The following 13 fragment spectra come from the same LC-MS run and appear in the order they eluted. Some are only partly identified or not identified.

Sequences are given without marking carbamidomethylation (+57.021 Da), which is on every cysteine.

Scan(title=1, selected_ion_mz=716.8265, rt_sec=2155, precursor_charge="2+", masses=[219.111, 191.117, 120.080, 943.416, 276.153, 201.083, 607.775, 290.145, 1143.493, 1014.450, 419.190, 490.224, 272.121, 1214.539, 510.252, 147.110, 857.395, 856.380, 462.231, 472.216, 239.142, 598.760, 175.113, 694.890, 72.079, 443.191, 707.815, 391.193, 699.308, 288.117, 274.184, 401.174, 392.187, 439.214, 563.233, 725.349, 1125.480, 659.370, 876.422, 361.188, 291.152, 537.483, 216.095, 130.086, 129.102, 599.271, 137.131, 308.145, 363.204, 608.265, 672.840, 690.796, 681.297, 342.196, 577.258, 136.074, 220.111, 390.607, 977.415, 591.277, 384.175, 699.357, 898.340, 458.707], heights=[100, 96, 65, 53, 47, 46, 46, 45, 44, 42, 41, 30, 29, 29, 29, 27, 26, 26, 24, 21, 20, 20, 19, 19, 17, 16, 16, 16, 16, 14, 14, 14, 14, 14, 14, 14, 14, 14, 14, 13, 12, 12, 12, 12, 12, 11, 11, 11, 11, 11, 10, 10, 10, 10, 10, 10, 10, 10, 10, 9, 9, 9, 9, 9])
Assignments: -
Sequence: none found
Measured neutral mass: 1431.638 Da

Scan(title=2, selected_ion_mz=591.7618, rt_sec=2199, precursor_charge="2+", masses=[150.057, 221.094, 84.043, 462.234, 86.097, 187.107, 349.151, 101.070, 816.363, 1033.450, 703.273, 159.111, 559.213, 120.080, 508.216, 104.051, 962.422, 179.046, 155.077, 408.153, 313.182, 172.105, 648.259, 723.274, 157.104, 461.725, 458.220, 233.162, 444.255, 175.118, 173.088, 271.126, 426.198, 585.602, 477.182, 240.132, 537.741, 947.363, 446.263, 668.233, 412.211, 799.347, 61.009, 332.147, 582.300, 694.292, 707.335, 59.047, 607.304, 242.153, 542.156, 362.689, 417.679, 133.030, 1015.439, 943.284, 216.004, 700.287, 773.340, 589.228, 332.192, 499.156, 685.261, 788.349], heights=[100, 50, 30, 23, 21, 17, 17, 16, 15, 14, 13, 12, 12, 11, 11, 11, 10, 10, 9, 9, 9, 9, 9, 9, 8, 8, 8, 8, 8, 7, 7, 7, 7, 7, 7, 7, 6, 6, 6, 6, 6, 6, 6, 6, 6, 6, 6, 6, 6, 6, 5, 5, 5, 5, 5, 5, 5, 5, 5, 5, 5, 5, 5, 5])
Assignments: 150.057 (y1 +M) | 221.094 (y2 +A) | 349.151 (y3 +Q) | 462.234 (y4 +I) | 707.335 (y7 +TGS) | 187.107 (b2 +SV) | 962.422 (b9) | 1033.450 (b10 +A) | 559.213 (b5-H2O) | 703.273 (b7-H2O) | 1015.439 (b10-H2O) | 159.111 (a2) | 313.182 (IQA internal) | 84.043 (imm(E-H2O)) | 86.097 (imm(L/I)) | 101.070 (imm(Q)) | 104.051 (imm(M))
Sequence: SVECTGSIQAM (high)
Bonds covered: 6 of 10; Measured neutral mass: 1181.509 Da; Peptide ends: one end was not made by the enzyme

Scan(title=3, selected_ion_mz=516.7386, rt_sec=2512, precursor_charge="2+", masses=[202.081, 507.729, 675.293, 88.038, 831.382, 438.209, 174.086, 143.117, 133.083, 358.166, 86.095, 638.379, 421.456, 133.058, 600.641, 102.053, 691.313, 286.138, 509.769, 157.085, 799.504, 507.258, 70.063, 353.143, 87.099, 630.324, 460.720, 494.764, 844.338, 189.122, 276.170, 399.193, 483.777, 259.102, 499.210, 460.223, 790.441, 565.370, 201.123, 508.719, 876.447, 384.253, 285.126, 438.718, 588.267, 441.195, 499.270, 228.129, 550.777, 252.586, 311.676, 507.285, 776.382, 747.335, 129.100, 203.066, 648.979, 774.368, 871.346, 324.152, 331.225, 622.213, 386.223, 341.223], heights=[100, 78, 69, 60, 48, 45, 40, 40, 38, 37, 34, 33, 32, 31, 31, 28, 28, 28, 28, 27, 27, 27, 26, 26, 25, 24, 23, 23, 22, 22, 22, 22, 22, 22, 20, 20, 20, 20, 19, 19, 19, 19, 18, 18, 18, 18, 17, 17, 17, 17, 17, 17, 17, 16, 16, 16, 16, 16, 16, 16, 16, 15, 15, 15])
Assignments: 189.122 (y2 +GL) | 441.195 (y4 +TE[+21.9819]) | 675.293 (y6 +AY) | 774.368 (y7 +V) | 831.382 (y8 +G) | 202.081 (b2 +NS) | 259.102 (b3 +G) | 358.166 (b4 +V) | 844.338 (b8) | 174.086 (a2) | 507.729 (precursor-H2O++) | 86.095 (imm(L/I))
Sequence: NSGVAYTEGL with a sodium ion in place of a proton (+21.982 Da) (unlocalised) (fairly high)
From protein: Pectinesterase (L484_012896, W9S4J9); Measured neutral mass: 1031.463 Da

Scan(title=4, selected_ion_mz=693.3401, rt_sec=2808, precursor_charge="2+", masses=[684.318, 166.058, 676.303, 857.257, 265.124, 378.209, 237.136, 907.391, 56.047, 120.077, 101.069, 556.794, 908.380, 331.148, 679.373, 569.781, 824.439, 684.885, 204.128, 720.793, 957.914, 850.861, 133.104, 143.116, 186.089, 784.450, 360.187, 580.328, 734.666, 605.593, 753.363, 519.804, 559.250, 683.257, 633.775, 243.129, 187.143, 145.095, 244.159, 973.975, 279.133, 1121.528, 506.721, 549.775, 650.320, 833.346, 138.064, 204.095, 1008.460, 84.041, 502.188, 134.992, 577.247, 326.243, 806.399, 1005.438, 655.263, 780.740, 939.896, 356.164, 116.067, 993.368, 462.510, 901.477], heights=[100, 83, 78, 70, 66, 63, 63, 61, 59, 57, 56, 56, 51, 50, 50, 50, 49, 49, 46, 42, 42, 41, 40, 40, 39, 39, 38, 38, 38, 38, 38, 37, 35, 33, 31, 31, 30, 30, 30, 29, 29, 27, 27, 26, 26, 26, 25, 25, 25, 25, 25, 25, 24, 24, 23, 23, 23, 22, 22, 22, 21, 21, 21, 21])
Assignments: -
Sequence: no peptide assigned
Measured neutral mass: 1384.666 Da

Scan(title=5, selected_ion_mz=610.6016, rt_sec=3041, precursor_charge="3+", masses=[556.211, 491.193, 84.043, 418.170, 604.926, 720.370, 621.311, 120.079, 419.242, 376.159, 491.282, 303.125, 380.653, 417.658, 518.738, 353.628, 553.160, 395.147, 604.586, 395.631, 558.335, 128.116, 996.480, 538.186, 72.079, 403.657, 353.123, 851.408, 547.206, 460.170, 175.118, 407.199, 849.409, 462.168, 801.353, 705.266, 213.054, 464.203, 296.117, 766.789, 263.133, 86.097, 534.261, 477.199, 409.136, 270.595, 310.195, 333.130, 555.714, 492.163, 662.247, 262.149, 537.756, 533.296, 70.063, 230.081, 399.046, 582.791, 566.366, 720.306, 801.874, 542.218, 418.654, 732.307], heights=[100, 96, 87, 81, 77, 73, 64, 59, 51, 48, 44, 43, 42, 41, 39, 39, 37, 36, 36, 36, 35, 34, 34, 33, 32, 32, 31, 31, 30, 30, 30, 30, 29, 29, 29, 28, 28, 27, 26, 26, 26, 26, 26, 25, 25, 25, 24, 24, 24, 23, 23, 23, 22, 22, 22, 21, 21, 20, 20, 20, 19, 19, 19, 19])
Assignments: 175.118 (y1 +R) | 419.242 (y3 +ML) | 534.261 (y4 +D) | 720.370 (y6 +VS) | 849.409 (y7 +E) | 996.480 (y8 +F) | 801.353 (y13++) | 705.266 (b6) | 417.658 (b7++ +E) | 491.193 (b8++ +F) | 555.714 (b9++ +E) | 547.206 (b9-NH3++) | 604.586 (precursor-H2O+++) | 604.926 (precursor-NH3+++) | 72.079 (imm(V)) | 84.043 (imm(E-H2O)) | 86.097 (imm(L/I)) | 120.079 (imm(F))
Sequence: NNHSHN[+0.9840]EFEVSDMLR (low) / NN[+0.9840]HSHNEFEVSDMLR (very low) / N[+0.9840]NHSHNEFEVSDMLR (very low)
From protein: Glutamate decarboxylase (L484_007798, W9REF8); Measured neutral mass: 1828.783 Da

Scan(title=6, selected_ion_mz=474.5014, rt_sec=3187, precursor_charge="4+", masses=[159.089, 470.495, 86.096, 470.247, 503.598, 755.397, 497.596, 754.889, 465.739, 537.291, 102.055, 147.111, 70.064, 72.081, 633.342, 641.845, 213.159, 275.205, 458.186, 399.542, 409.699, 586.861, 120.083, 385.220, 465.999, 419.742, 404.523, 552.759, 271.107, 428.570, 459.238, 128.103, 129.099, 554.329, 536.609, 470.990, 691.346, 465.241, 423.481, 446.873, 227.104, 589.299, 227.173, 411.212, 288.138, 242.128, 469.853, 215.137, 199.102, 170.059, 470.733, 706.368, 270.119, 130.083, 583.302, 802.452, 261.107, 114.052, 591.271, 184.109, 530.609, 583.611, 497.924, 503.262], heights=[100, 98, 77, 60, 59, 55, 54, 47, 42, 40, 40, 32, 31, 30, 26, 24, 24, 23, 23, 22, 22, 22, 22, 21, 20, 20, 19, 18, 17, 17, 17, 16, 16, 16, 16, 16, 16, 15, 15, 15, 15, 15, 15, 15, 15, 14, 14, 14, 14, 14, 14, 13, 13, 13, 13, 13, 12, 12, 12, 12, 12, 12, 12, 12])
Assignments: -
Sequence: no peptide assigned
Measured neutral mass: 1893.976 Da

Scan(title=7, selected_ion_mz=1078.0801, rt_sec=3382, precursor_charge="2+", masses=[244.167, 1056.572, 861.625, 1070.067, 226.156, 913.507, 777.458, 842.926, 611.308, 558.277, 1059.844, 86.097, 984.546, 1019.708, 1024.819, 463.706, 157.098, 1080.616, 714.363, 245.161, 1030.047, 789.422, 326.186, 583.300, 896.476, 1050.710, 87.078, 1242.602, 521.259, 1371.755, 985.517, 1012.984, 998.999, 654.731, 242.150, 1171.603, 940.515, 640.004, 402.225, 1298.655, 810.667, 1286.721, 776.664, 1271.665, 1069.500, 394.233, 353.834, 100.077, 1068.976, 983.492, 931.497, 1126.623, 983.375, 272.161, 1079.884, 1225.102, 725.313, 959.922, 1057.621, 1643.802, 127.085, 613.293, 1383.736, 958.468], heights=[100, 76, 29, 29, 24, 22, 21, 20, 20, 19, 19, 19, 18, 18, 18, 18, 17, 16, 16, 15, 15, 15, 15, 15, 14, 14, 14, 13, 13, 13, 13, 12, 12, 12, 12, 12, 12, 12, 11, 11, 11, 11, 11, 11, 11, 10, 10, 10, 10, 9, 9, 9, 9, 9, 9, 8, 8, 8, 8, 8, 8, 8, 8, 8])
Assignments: 244.167 (y2 +PK) | 985.517 (y9) | 1171.603 (y10 +W) | 913.507 (b8) | 984.546 (b9 +A) | 842.926 (b15++) | 226.156 (y2-H2O) | 583.300 (y5-NH3) | 611.308 (b6-H2O) | 896.476 (b8-NH3) | 86.097 (imm(L/I))
Sequence: ALQQSTLK[+43.0058]AWAGKEENIPK (low)
Measured neutral mass: 2154.146 Da

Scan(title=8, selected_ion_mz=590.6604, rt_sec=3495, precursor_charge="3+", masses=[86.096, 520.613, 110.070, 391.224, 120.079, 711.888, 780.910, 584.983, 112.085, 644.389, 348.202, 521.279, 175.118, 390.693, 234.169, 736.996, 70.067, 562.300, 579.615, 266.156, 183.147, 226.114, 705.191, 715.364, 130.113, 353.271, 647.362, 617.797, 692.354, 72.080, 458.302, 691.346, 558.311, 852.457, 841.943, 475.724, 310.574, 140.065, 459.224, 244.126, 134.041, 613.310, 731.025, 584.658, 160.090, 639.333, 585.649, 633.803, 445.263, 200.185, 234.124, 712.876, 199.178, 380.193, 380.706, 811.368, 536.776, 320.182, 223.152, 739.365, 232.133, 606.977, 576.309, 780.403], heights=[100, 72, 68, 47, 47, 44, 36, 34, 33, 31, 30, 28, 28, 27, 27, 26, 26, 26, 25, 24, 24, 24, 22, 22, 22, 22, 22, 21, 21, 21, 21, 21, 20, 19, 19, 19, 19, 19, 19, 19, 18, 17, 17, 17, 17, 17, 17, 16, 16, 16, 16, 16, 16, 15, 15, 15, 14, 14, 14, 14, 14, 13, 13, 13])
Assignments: 175.118 (y1 +R) | 458.302 (y4 +ALV) | 644.389 (y5 +W) | 391.224 (y6++ +H) | 647.362 (y10++) | 711.888 (y11++ +E) | 780.403 (y12++ +H) | 520.613 (y12+++) | 348.202 (b3 +PLH) | 576.309 (b5 +EV) | 739.365 (b6 +Y) | 852.457 (b7 +L) | 692.354 (b11++) | 459.224 (b4-H2O) | 558.311 (b5-H2O) | 183.147 (a2) | 584.658 (precursor-H2O+++) | 584.983 (precursor-NH3+++) | 380.193 (LHE internal) | 70.067 (imm(P)) | 72.080 (imm(V)) | 86.096 (imm(L/I)) | 110.070 (imm(H)) | 112.085 (imm(R-NH3))
Sequence: PLHEVYLHHWALVR (high)
Bonds covered: 11 of 13; From protein: Stress up-regulated Nod 19 protein (L484_011611, W9RZ49); Measured neutral mass: 1768.959 Da; Peptide ends: one end was not made by the enzyme

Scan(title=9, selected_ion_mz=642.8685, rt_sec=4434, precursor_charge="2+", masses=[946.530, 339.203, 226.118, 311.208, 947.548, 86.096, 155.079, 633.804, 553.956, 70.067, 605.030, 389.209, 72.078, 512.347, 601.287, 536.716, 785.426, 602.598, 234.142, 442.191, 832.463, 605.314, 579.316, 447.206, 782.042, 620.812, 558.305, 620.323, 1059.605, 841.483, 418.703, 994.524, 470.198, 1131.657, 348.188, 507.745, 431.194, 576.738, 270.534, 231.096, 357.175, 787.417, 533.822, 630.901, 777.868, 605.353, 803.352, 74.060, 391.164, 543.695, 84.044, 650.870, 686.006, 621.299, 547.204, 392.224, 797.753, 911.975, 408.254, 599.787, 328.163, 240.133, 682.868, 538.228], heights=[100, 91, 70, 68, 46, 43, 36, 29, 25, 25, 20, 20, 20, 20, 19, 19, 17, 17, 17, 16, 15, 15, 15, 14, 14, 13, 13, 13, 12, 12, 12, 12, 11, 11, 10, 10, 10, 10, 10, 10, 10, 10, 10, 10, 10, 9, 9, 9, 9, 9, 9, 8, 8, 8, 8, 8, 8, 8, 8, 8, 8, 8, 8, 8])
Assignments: -
Sequence: none found
Measured neutral mass: 1283.722 Da

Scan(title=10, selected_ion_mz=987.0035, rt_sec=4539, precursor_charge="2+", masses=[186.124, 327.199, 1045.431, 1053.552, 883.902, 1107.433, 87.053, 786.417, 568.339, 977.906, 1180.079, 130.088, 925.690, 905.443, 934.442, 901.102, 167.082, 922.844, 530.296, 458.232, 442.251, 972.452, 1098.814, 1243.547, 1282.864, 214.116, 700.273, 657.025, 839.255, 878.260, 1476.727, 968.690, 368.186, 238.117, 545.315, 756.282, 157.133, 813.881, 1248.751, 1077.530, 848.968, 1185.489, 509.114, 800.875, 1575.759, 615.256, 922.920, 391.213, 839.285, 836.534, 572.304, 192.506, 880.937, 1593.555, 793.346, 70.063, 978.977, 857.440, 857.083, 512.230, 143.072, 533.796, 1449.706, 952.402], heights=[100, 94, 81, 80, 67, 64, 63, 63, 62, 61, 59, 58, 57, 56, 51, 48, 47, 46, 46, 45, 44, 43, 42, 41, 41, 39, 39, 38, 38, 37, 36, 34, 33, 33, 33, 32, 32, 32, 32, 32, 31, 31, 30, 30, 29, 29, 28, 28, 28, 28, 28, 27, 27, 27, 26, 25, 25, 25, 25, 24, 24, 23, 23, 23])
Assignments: 572.304 (y5) | 1575.759 (y14) | 214.116 (b2 +NV) | 327.199 (b3 +L) | 568.339 (b6 +AVA) | 130.088 (y1-NH3) | 186.124 (a2) | 70.063 (imm(P))
Sequence: NVLAVAVATEYTFPQAEK, carrying a sodium ion in place of a proton (+21.982 Da) at an undetermined site (low)
Measured neutral mass: 1971.992 Da

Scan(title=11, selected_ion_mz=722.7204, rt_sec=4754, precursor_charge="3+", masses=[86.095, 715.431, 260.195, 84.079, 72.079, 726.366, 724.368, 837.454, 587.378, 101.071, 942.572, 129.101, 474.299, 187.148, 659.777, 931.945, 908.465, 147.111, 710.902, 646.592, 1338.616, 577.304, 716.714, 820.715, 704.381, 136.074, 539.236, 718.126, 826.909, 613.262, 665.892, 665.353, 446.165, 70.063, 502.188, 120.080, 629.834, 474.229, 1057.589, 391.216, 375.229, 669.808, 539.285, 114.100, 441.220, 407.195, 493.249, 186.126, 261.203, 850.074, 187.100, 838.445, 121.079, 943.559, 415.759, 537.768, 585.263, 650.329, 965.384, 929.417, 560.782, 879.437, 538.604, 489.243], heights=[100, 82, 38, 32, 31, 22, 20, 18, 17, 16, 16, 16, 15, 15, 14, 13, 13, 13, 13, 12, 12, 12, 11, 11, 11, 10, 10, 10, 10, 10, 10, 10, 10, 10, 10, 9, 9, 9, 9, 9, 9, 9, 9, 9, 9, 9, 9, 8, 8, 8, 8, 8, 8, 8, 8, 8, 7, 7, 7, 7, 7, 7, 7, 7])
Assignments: -
Sequence: unidentified
Measured neutral mass: 2165.139 Da

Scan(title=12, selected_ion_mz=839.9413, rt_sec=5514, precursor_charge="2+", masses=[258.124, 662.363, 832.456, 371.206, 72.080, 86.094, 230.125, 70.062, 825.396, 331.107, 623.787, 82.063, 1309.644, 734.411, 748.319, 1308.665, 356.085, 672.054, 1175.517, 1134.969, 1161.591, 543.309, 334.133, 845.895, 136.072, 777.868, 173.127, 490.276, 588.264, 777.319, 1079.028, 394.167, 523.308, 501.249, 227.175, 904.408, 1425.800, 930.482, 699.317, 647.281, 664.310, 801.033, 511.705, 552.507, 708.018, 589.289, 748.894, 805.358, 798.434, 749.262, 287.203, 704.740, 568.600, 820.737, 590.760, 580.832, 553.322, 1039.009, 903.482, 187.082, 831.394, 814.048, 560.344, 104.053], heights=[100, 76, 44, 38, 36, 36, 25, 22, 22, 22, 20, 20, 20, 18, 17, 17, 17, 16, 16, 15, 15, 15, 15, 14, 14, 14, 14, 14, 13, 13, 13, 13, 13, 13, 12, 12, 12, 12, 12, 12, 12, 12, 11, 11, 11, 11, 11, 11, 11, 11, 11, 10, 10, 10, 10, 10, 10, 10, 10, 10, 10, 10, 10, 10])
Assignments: 662.363 (y5) | 832.456 (y7 +GI) | 1161.591 (y10 +DDV) | 1308.665 (y11 +F) | 258.124 (b2 +AW) | 371.206 (b3 +L) | 748.319 (b6 +FDD) | 904.408 (b8 +VG) | 230.125 (a2) | 70.062 (imm(P)) | 72.080 (imm(V)) | 86.094 (imm(L/I))
Sequence: AWLFDDVGIPINYR (fairly high)
Bonds covered: 7 of 13; From protein: Catalase (A0A6G8IRL7); Measured neutral mass: 1677.868 Da; Peptide ends: one end was not made by the enzyme

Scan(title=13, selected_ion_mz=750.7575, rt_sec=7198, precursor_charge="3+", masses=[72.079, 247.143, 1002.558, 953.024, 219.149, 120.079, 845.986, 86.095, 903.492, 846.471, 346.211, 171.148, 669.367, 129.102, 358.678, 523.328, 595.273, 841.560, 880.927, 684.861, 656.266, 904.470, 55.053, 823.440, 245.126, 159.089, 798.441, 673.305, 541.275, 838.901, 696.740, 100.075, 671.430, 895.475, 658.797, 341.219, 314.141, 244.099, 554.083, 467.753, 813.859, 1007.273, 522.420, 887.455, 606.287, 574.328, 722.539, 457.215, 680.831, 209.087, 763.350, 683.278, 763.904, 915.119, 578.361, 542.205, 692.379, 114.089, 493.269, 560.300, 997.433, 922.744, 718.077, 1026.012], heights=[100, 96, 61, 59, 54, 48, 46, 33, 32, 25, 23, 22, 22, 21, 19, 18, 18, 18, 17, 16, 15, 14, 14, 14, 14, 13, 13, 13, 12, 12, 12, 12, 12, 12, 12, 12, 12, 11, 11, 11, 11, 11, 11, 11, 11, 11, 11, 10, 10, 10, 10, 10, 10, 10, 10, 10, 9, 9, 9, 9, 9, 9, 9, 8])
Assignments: -
Sequence: none found
Measured neutral mass: 2249.251 Da

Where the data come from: The biological material was derived from Morus alba. Experimental condition: material: suspension culture cells; extract: total protein, phenol extraction, tryptic digest. The digest was prepared with trypsin. Mass spectrometer 6550 iFunnel Q-TOF LC/MS, fragmentation CID.